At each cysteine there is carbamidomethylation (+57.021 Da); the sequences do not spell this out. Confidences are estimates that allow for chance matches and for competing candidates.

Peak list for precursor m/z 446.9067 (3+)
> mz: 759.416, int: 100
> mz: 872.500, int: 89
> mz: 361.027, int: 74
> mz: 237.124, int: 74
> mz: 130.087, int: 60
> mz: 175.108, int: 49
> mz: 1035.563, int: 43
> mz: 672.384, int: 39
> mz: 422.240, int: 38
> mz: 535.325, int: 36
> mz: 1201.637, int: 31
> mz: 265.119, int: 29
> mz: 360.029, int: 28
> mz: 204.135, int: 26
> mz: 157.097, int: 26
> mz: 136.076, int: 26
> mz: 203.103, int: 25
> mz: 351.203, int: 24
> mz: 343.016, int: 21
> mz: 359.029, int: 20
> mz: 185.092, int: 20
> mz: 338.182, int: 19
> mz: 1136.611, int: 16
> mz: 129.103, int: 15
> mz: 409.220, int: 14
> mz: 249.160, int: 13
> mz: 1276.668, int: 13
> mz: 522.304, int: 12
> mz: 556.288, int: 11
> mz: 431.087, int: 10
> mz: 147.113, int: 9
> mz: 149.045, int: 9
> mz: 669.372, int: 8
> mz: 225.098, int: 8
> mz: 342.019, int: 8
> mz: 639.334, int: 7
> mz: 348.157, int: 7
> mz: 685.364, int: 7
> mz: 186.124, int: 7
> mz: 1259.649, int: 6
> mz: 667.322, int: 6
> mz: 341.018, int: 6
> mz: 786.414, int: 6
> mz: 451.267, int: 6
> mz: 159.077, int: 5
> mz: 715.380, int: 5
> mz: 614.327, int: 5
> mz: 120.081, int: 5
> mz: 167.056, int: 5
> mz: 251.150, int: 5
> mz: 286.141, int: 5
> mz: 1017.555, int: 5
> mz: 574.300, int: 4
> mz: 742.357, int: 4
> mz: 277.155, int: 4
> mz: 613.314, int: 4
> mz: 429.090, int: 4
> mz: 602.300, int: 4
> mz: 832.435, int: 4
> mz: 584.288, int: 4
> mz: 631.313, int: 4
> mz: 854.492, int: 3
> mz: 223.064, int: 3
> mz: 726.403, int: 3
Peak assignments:
y1 +K: 147.113
y2 +G: 204.135
y3 +F: 351.203
y4 +A: 422.240
y5 +L: 535.325
y6 +H: 672.384
y7 +S: 759.416
y8 +L: 872.500
y9 +Y: 1035.563
y10 +T: 1136.611
b2 +TT: 203.103
y1-H2O: 129.103
y1-NH3: 130.087
y2-H2O: 186.124
y8-H2O: 854.492
y9-H2O: 1017.555
b2-H2O: 185.092
b3-H2O: 286.141
a2: 175.108
SH internal: 225.098
TY-CO internal: 237.124
YL-CO internal: 249.160
HL internal: 251.150
TY internal: 265.119
YL internal: 277.155
LSH internal: 338.182
SHLA internal: 409.220
LSHL internal: 451.267
imm(F): 120.081
imm(Y): 136.076
Best hit: TTTYLSHLAFGK
Confidence: 99%
Calculated mass: 1337.6980 Da; Mass error: +0.2 ppm; Explained intensity: 68%; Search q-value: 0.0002; Organism: Trichoplusia ni; Measured neutral mass: 1337.698 Da; Order taken from the database: none

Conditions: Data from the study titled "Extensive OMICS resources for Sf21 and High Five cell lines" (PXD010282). Species listed for the study: Spodoptera frugiperda and Trichoplusia ni. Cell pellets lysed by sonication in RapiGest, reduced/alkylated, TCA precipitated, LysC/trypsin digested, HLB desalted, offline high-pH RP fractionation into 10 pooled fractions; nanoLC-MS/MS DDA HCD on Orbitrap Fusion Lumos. Proteins were proteolysed with trypsin. Multiply charged fragments may be listed at their singly charged m/z, since the data were charge-deconvoluted.